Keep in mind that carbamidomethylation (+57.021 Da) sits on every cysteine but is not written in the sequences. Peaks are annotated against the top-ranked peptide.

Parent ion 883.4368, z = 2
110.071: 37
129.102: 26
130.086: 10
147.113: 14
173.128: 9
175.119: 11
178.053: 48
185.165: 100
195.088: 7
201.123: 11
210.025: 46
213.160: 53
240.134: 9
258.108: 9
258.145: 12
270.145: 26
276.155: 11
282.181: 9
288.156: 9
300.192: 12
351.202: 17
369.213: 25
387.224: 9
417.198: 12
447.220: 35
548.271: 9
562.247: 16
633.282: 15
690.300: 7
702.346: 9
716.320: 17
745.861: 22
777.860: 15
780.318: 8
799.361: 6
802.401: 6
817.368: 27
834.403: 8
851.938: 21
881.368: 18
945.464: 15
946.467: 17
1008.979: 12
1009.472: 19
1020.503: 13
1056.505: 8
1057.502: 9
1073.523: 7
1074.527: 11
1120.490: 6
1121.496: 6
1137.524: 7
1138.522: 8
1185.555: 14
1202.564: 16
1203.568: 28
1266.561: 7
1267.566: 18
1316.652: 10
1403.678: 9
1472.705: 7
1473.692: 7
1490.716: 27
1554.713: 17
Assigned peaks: 147.113 = y1; 276.155 = y2; 447.220 = y4; 562.247 = y5; 633.282 = y6; 780.318 = y7; 881.368 = y8; 1137.524 = y10; 1266.561 = y11; 213.160 = b2; 300.192 = b3; 387.224 = b4; 1490.716 = b14; 745.861 = b14²⁺; 129.102 = y1-H2O; 130.086 = y1-NH3; 258.145 = y2-H2O; 716.320 = y7-CH4SO; 817.368 = y8-CH4SO; 945.464 = y9-CH4SO; 1073.523 = y10-CH4SO; 1120.490 = y10-NH3; 1202.564 = y11-CH4SO; 282.181 = b3-H2O; 369.213 = b4-H2O; 1472.705 = b14-H2O; 1473.692 = b14-NH3; 185.165 = a2; 173.128 = IS-CO internal; 201.123 = IS internal; 258.108 = EQ internal; 270.145 = ISS-H2O internal; 288.156 = ISS internal; 417.198 = SSIE internal; 946.467 = y9-CH4SO M+1; 1121.496 = y10-NH3 M+1; 1138.522 = y10 M+1
Proposed sequence: VISSIEQKTM(+15.99)ADGNEK
How sure: very high
Alternatives: none found
Modified residues: oxidation on M10 | Formula: C72H124N20O29S | Share of listed intensity explained: 60% | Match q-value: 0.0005 | Measured neutral mass: 1764.859 Da | Order not shown by the fragments: V1-I2, Q7-K8, G13-N14

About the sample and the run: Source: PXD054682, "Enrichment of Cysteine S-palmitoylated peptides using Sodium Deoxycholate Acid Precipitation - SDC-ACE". The study's record names Acyrthosiphon pisum and Mus musculus. The study introduces SDC-ACE, an enrichment method for S-palmitoylated peptides based on their co-precipitation with sodium deoxycholate under acidic conditions. It is applied to mouse brain, to six mouse tissues compared by TMTpro labelling, and to brains of diabetic db/db mice versus wild type. The sample: material: tissue membrane protein fraction (pooled TMT mix of six tissues); tmt channels: kidney, heart, brain, liver, brown adipose tissue, white adipose tissue (2 replicates each), tissue mixture; extract: SDC-ACE enriched de-palmitoylated peptides; method: TMTpro labelling, high pH RP fractionation, Orbitrap Exploris 480, HCD; fraction: high pH fraction 03. The proteins had been digested by trypsin. The fragmentation method was HCD.